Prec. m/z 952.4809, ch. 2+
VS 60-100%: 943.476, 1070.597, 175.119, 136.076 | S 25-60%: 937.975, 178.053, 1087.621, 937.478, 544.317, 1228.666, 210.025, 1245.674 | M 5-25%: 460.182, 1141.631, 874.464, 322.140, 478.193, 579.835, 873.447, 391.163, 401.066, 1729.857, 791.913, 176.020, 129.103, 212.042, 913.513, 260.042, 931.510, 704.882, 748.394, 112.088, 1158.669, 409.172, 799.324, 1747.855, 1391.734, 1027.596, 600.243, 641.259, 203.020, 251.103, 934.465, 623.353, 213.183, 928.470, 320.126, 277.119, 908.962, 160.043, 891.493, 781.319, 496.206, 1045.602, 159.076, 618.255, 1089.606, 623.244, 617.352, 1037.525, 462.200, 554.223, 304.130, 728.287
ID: SAYSSYSAPVSSSLSVRR - secure, 99%
Modifications: none
Calculated monoisotopic mass: 1902.9436 Da
Error: +1.9 ppm
Bonds covered: 10 of 17
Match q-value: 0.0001
Source protein: Neurofilament light polypeptide (NEFL, P07196)
Protein positions: 38-55
Peak annotations: imm R-17 at 112.088; imm Y at 136.076; b(2) at 159.076; y(1) at 175.119; internal YS at 251.103; b(3)-18 at 304.130; b(3) at 322.140; b(4)-18 at 391.163; b(4) at 409.172; b(5)-18 at 478.193; b(5) at 496.206; y(10)^2+ at 544.317; y(11)^2+ at 579.835; y(12)^2+ at 623.353; b(6)-18 at 641.259; y(13)^2+ at 704.882; b(7)-18 at 728.287; y(14)^2+ at 748.394; y(15)^2+ at 791.913; b(8)-18 at 799.324; y(16)^2+ at 873.447; y(8)-17 at 874.464; y(8) at 891.493; y(17)^2+ at 908.962; precursor-18^2+ at 943.476; y(10)-17 at 1070.597; y(10) at 1087.621; y(11)-17 at 1141.631; y(11) at 1158.669; y(12)-17 at 1228.666; y(13)-17 at 1391.734; b(17) at 1729.857

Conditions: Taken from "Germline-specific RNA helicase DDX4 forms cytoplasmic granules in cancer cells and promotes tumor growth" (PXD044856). The biological material was derived from Homo sapiens. Conditions of this sample: treatment: anti-DDX4 immunoprecipitation; extract: immunoprecipitate. The digest was prepared with trypsin. The mass spectrometer used was LTQ Orbitrap Elite, with HCD as the fragmentation method.